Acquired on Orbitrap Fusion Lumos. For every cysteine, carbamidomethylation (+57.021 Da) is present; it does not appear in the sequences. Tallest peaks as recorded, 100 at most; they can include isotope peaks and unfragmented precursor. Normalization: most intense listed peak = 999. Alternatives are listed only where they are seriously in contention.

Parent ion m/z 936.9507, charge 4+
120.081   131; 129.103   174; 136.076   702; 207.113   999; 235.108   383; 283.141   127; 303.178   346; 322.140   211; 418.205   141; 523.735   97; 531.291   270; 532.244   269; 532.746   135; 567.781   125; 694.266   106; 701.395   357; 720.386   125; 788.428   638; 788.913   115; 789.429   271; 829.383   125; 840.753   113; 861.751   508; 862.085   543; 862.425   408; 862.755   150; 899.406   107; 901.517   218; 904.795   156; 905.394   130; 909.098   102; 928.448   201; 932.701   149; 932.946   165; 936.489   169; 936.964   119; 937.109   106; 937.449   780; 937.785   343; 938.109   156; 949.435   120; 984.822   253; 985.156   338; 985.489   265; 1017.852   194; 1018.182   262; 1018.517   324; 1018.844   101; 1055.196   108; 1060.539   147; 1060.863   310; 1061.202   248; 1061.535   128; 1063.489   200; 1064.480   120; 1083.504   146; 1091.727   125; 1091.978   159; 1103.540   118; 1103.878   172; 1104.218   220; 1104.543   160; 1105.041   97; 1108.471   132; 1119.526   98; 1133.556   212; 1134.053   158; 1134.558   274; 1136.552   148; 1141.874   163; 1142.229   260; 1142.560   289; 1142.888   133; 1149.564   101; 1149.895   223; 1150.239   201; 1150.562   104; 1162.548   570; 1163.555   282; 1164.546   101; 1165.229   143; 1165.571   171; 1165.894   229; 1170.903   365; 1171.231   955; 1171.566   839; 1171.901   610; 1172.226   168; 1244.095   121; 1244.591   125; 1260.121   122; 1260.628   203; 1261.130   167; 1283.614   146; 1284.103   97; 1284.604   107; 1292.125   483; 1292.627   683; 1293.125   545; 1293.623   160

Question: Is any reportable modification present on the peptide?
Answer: Yep: oxidation on M17.

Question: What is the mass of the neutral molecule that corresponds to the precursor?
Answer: That works out to 3743.774 Da: (m/z − 1.00728) × 4.

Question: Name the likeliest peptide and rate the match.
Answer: SFSDEQVNRVPGYGNNM[Oxidation]GSLHHNSSLLSGIIDAGR, secure

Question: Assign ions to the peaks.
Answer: 120.081 imm F, 136.076 imm Y, 207.113 a2, 235.108 b2, 303.178 y3, 322.140 b3, 418.205 y4, 523.735 b9-NH3²⁺, 531.291 y5, 532.244 b9²⁺, 532.746 b9²⁺+i, 694.266 b6, 701.395 y7, 720.386 y14²⁺, 788.428 y8, 788.913 y15²⁺, 789.429 y8+i, 861.751 y25³⁺, 862.085 y25³⁺+i, 862.425 y25³⁺+2i, 862.755 y25³⁺+3i, 901.517 y9, 932.701 precursor-NH3⁴⁺, 932.946 precursor-NH3⁴⁺+i, 984.822 y28³⁺, 985.156 y28³⁺+i, 985.489 y28³⁺+2i, 1017.852 y29³⁺, 1018.182 y29³⁺+i, 1018.517 y29³⁺+2i, 1018.844 y29³⁺+3i, 1060.539 y30³⁺, 1060.863 y30³⁺+i, 1061.202 y30³⁺+2i, 1061.535 y30³⁺+3i, 1063.489 b9, 1064.480 b9+i, 1103.540 y31³⁺, 1103.878 y31³⁺+i, 1104.218 y31³⁺+2i, 1104.543 y31³⁺+3i, 1133.556 y22²⁺, 1134.053 y22²⁺+i, 1134.558 a10, 1162.548 b10, 1163.555 b10+i, 1164.546 b10+2i, 1170.903 y33³⁺, 1171.231 y33³⁺+i, 1171.566 y33³⁺+2i, 1171.901 y33³⁺+3i, 1260.121 y25-CH4SO²⁺, 1260.628 y25-CH4SO²⁺+i, 1261.130 y25-CH4SO²⁺+2i, 1283.614 y25-NH3²⁺, 1284.103 y25-NH3²⁺+i, 1284.604 y25-NH3²⁺+2i, 1292.125 y25²⁺, 1292.627 y25²⁺+i, 1293.125 y25²⁺+2i, 1293.623 y25²⁺+3i

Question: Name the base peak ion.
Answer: For m/z 207.113, the assignment is a2: the first 2 residues (SF), charge 1+, minus CO.

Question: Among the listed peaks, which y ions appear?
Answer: y3, y4, y5, y7, y8, y9, y14, y15, y22, y25, y28, y29, y30, y31 and y33.

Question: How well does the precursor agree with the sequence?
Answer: theoretical_mz=936.9500; error=+0.7 ppm.